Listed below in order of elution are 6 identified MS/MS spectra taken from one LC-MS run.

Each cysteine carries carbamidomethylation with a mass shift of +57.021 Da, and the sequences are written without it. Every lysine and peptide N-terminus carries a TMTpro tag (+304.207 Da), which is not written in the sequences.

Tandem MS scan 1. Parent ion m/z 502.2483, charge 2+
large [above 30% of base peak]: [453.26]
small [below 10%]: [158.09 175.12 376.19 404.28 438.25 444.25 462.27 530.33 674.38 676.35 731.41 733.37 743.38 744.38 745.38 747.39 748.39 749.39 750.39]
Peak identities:
175.12	y1 +R
376.19	y4 +GSG
404.28	b1 +V
158.09	y1-NH3
530.33	b3-H3PO4
674.38	b5-H3PO4
731.41	b6-H3PO4
453.26	precursor-H3PO4^2
Possible peptides:
#1 VGS(ph)GSGR 0.95

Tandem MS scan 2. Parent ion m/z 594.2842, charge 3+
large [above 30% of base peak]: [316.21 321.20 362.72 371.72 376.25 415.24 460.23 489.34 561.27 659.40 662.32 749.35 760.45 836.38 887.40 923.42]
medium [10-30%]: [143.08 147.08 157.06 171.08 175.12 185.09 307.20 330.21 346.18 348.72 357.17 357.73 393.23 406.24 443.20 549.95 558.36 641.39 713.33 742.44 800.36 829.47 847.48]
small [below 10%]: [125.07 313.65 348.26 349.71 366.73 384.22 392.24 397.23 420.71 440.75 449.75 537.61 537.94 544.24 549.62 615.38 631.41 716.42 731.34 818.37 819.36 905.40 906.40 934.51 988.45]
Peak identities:
175.12	y1 +R
346.18	y3 +GN
460.23	y4 +N
561.27	y5 +T
662.32	y6 +T
749.35	y7 +S
836.38	y8 +S
923.42	y9 +S
376.25	b1 +A
489.34	b2 +L
443.20	y4-NH3
544.24	y5-NH3
731.34	y7-H2O
818.37	y8-H2O
819.36	y8-NH3
905.40	y9-H2O
558.36	b3-H3PO4
659.40	b4-H3PO4
760.45	b5-H3PO4
847.48	b6-H3PO4
934.51	b7-H3PO4
348.26	a1
906.40	y9-H2O M+1
Possible peptides:
#1 ALS(ph)TTSSSTTNGNR 0.95
#2 ALST(ph)TSSSTTNGNR 0.05
Localization is not certain.

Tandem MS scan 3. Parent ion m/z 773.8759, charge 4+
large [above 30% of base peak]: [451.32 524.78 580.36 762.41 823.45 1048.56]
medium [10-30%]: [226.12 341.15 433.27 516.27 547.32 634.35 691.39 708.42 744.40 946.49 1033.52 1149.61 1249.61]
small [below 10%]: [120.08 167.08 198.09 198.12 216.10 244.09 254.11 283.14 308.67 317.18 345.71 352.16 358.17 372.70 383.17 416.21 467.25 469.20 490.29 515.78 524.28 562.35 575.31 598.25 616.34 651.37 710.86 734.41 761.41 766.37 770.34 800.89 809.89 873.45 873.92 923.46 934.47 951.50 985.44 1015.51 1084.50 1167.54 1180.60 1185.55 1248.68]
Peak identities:
451.32	y1 +K
580.36	y2 +E
708.42	y3 +Q
823.45	y4 +D
951.50	y5 +Q
1048.56	y6 +P
524.78	y6^2
1149.61	y7 +T
575.31	y7^2
1248.68	y8 +V
873.45	y13^2
433.27	b1 +Q
490.29	b2 +G
547.32	b3 +G
634.35	b4 +S
762.41	b5 +Q
946.49	b7 +PS
1033.52	b8 +S
1180.60	b9 +F
562.35	y2-H2O
691.39	y3-NH3
345.71	y3-H2O^2
934.47	y5-NH3
467.25	y5-H2O^2
515.78	y6-H2O^2
516.27	y6-NH3^2
616.34	b4-H2O
744.40	b5-H2O
1015.51	b8-H2O
1249.61	b10-H3PO4
734.41	a5
198.09	int(SQ-H2O)
198.12	int(QP-CO)
216.10	int(SQ)
226.12	int(QP)
244.09	int(QD)
283.14	int(PGQ)
341.15	int(PQD)
416.21	int(SQVT)
469.20	int(PQDQ)
598.25	int(PQDQE)
120.08	F immonium
Possible peptides:
#1 QGGSQPSSFS(ph)PGQSQVTPQDQEK 0.98

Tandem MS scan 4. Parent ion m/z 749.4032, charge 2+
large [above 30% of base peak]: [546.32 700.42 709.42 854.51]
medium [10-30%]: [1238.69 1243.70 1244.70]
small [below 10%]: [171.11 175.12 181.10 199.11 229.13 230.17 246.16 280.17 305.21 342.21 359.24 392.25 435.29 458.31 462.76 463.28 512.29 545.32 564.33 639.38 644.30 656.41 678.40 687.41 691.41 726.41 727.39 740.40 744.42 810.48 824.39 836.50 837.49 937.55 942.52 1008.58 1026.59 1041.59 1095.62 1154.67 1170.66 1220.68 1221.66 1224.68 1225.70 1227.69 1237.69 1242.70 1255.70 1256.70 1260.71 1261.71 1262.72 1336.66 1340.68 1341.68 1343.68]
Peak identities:
175.12	y1 +R
246.16	y2 +A
359.24	y3 +I
458.31	y4 +V
656.41	y6 +PT
854.51	y8 +PT
392.25	b1 +S
463.28	b2 +A
644.30	b3 +T(ph)
229.13	y2-NH3
342.21	y3-NH3
639.38	y6-NH3
836.50	y8-H2O
837.49	y8-NH3
937.55	y9-H3PO4
1008.58	y10-H3PO4
546.32	b3-H3PO4
744.42	b5-H3PO4
824.39	b5-H2O
942.52	b7-H3PO4
1041.59	b8-H3PO4
1154.67	b9-H3PO4
435.29	a2
700.42	precursor-H3PO4^2
740.40	precursor-H2O^2
171.11	int(PT-CO)
181.10	int(PT-H2O)
199.11	int(PT)
305.21	cleaved tag
Possible peptides:
#1 SAT(ph)PTPTVIAR 0.99

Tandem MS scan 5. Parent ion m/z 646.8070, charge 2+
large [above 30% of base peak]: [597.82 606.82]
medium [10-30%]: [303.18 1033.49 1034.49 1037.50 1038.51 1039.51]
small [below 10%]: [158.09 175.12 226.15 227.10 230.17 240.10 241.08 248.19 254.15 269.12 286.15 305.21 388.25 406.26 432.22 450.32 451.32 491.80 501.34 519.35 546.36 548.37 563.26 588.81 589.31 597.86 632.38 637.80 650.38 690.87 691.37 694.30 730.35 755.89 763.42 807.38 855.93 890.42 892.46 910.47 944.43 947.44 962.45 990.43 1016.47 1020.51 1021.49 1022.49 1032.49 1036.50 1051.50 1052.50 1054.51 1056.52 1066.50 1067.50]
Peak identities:
175.12	y1 +R
303.18	y2 +Q
432.22	y3 +E
563.26	y4 +M
694.30	y5 +M
807.38	y6 +L
730.35	b3 +T(ph)LM
990.43	b5 +ME
158.09	y1-NH3
286.15	y2-NH3
501.34	b2-H3PO4
632.38	b3-H3PO4
763.42	b4-H3PO4
892.46	b5-H3PO4
1020.51	b6-H3PO4
597.82	precursor-H3PO4^2
637.80	precursor-H2O^2
305.21	cleaved tag
Possible peptides:
#1 T(ph)LMMEQR 0.99

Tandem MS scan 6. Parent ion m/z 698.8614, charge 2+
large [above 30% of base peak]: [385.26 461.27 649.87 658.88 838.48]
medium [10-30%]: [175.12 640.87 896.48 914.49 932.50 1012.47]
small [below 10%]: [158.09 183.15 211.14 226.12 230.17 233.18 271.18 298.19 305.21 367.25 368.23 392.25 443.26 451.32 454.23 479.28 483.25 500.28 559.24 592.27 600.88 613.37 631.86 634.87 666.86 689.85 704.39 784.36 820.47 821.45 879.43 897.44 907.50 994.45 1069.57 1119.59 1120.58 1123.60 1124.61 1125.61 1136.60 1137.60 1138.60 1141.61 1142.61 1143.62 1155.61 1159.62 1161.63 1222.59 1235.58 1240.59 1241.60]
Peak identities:
175.12	y1 +R
385.26	y3 +PL
500.28	y4 +D
613.37	y5 +L
838.48	y7 +PQ
392.25	b1 +S
559.24	b2 +S(ph)
784.36	b4 +PQ
897.44	b5 +L
1012.47	b6 +D
1222.59	b8 +PL
158.09	y1-NH3
271.18	y2-NH3
367.25	y3-H2O
368.23	y3-NH3
483.25	y4-NH3
820.47	y7-H2O
821.45	y7-NH3
907.50	y8-H3PO4
461.27	b2-H3PO4
879.43	b5-H2O
914.49	b6-H3PO4
994.45	b6-H2O
649.87	precursor-H3PO4^2
689.85	precursor-H2O^2
183.15	int(PL-CO)
211.14	int(PL)
226.12	int(PQ)
454.23	int(PQLD)
305.21	cleaved tag
Possible peptides:
#1 SS(ph)PQLDPLR 0.99

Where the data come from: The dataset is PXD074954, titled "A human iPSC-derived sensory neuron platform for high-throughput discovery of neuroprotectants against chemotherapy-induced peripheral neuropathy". The sample was obtained from Homo sapiens. SDS lysis, reduction/alkylation, methanol/chloroform precipitation, Lys-C/trypsin digestion, Fe-NTA phosphopeptide enrichment, TMTpro 18plex labelling, high-pH reversed-phase fractionation into 24 fractions, LC-MS/MS on Orbitrap Ascend. Recorded for this sample: run type: fraction series; extract: Fe-NTA phosphopeptide enrichment; fraction: 11. Digestion of the proteins employed trypsin. Instrument and fragmentation method: Orbitrap Ascend, HCD.